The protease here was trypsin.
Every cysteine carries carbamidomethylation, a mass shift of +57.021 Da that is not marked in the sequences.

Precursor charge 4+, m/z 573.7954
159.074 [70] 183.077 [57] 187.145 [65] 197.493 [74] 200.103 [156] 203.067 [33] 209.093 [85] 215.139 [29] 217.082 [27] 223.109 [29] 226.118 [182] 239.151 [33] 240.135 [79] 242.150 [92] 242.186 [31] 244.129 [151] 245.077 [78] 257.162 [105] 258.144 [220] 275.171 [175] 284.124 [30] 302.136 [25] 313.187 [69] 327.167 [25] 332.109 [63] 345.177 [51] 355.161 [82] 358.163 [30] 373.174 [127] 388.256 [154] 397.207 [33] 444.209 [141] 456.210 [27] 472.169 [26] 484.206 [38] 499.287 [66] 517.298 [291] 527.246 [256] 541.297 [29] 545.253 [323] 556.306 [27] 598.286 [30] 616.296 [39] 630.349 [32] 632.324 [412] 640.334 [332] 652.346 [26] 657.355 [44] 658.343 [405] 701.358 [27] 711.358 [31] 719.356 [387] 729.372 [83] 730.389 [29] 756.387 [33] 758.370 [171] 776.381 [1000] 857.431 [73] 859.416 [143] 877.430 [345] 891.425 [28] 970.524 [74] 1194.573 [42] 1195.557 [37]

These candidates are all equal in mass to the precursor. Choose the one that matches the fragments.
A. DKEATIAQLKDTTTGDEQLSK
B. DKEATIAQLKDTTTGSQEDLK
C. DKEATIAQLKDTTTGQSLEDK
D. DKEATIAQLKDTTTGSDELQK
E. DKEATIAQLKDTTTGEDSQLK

Choice D, DKEATIAQLKDTTTGSDELQK.

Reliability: 99%
Fragment assignments: y(2) 275.171, y(3) 388.256, y(4) 517.298, y(5) 632.324, y(6) 719.356, y(7) 776.381, y(8) 877.430, b(2) 244.129, b(3) 373.174, b(4) 444.209, b(5) 545.253, b(6) 658.343, b(7) 729.372, b(8) 857.431, b(9) 970.524, y(2)-18 257.162, y(2)-17 258.144, y(4)-18 499.287, y(6)-18 701.358, y(7)-18 758.370, y(8)-18 859.416, b(2)-18 226.118, b(3)-18 355.161, b(5)-18 527.246, b(6)-18 640.334, b(7)-18 711.358, b(10)-17(2+) 541.297, a(3) 345.177, a(6) 630.349, int(TI-28) 187.145, int(AQ) 200.103, int(SD) 203.067, int(TI) 215.139, int(DT) 217.082, int(QL) 242.150, int(LK) 242.186, int(DE) 245.077, int(EAT-18) 284.124, int(EAT) 302.136, int(IAQ) 313.187, int(SDE) 332.109, int(DEL) 358.163